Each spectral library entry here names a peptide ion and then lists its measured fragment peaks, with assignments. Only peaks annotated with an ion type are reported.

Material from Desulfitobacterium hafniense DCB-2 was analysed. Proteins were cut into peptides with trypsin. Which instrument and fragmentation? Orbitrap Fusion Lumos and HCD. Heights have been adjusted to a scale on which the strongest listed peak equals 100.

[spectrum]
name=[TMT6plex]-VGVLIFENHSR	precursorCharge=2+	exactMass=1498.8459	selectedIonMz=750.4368
mass_to_charge=110.072, y=32, assignment=imm(H)
mass_to_charge=120.081, y=8, assignment=imm(F)
mass_to_charge=175.120, y=28, assignment=y1
mass_to_charge=207.089, y=4, assignment=HS-H2O internal
mass_to_charge=224.115, y=5, assignment=NH-CO internal
mass_to_charge=225.100, y=6, assignment=HS internal
mass_to_charge=230.171, y=100, assignment=tag ion
mass_to_charge=245.126, y=4, assignment=y2-NH3
mass_to_charge=252.111, y=12, assignment=NH internal
mass_to_charge=262.152, y=10, assignment=y2
mass_to_charge=270.183, y=6, assignment=GVL internal
mass_to_charge=301.246, y=37, assignment=a1
mass_to_charge=329.241, y=29, assignment=b1
mass_to_charge=382.186, y=10, assignment=y3-NH3
mass_to_charge=386.262, y=28, assignment=b2
mass_to_charge=399.212, y=10, assignment=y3
mass_to_charge=457.337, y=17, assignment=a3
mass_to_charge=485.331, y=36, assignment=b3
mass_to_charge=496.229, y=9, assignment=y4-NH3
mass_to_charge=513.256, y=26, assignment=y4
mass_to_charge=598.416, y=34, assignment=b4
mass_to_charge=642.298, y=5, assignment=y5
mass_to_charge=683.505, y=6, assignment=a5
mass_to_charge=711.500, y=30, assignment=b5
mass_to_charge=772.341, y=7, assignment=y6-NH3
mass_to_charge=789.368, y=12, assignment=y6
mass_to_charge=858.570, y=8, assignment=b6
mass_to_charge=902.453, y=9, assignment=y7
mass_to_charge=987.611, y=8, assignment=b7
mass_to_charge=1015.536, y=11, assignment=y8
mass_to_charge=1097.573, y=5, assignment=y9-NH3
mass_to_charge=1101.656, y=9, assignment=b8
mass_to_charge=1171.626, y=23, assignment=y10
Conf.: 0.99

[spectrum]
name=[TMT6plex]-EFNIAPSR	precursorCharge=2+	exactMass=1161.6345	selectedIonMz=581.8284
mass_to_charge=112.088, y=5, assignment=imm(R-NH3)
mass_to_charge=120.082, y=11, assignment=imm(F)
mass_to_charge=157.098, y=6, assignment=PS-CO internal
mass_to_charge=158.093, y=16, assignment=y1-NH3
mass_to_charge=175.120, y=72, assignment=y1
mass_to_charge=185.093, y=7, assignment=PS internal
mass_to_charge=230.171, y=52, assignment=tag ion
mass_to_charge=245.126, y=16, assignment=y2-NH3
mass_to_charge=262.120, y=15, assignment=FN internal
mass_to_charge=299.173, y=6, assignment=NIA internal
mass_to_charge=331.220, y=12, assignment=a1
mass_to_charge=342.179, y=47, assignment=y3-NH3
mass_to_charge=359.204, y=10, assignment=y3
mass_to_charge=359.216, y=21, assignment=b1
mass_to_charge=413.217, y=11, assignment=y4-NH3
mass_to_charge=430.243, y=15, assignment=y4
mass_to_charge=478.291, y=5, assignment=a2
mass_to_charge=506.284, y=27, assignment=b2
mass_to_charge=543.327, y=6, assignment=y5
mass_to_charge=572.823, y=10, assignment=precursor-H2O++
mass_to_charge=573.317, y=5, assignment=precursor-NH3++
mass_to_charge=592.333, y=10, assignment=a3
mass_to_charge=620.328, y=100, assignment=b3
mass_to_charge=640.345, y=5, assignment=y6-NH3
mass_to_charge=657.372, y=11, assignment=y6
mass_to_charge=705.418, y=22, assignment=a4
mass_to_charge=733.412, y=48, assignment=b4
mass_to_charge=804.445, y=60, assignment=b5
Conf.: 0.99

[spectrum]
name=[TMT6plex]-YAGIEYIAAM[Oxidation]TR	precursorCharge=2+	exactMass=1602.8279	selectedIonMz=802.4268
mass_to_charge=112.087, y=2, assignment=imm(R-NH3)
mass_to_charge=136.076, y=12, assignment=imm(Y)
mass_to_charge=158.093, y=3, assignment=y1-NH3
mass_to_charge=175.120, y=18, assignment=y1
mass_to_charge=230.171, y=42, assignment=tag ion
mass_to_charge=259.141, y=10, assignment=y2-NH3
mass_to_charge=276.168, y=8, assignment=y2
mass_to_charge=365.241, y=18, assignment=a1
mass_to_charge=393.236, y=21, assignment=b1
mass_to_charge=436.278, y=7, assignment=a2
mass_to_charge=464.273, y=10, assignment=b2
mass_to_charge=501.280, y=6, assignment=y5-CH4SO
mass_to_charge=521.295, y=21, assignment=b3
mass_to_charge=606.385, y=6, assignment=a4
mass_to_charge=634.380, y=8, assignment=b4
mass_to_charge=735.426, y=5, assignment=a5
mass_to_charge=763.423, y=41, assignment=b5
mass_to_charge=770.426, y=100, assignment=precursor-CH4SO++
mass_to_charge=777.429, y=13, assignment=y7-CH4SO
mass_to_charge=898.490, y=12, assignment=a6
mass_to_charge=906.472, y=9, assignment=y8-CH4SO
mass_to_charge=926.487, y=33, assignment=b6
mass_to_charge=1011.575, y=5, assignment=a7
mass_to_charge=1039.570, y=18, assignment=b7
mass_to_charge=1076.577, y=14, assignment=y10-CH4SO
mass_to_charge=1110.608, y=13, assignment=b8
mass_to_charge=1147.615, y=29, assignment=y11-CH4SO
mass_to_charge=1181.646, y=8, assignment=b9
mass_to_charge=1310.679, y=18, assignment=b10-H2O
Conf.: 0.99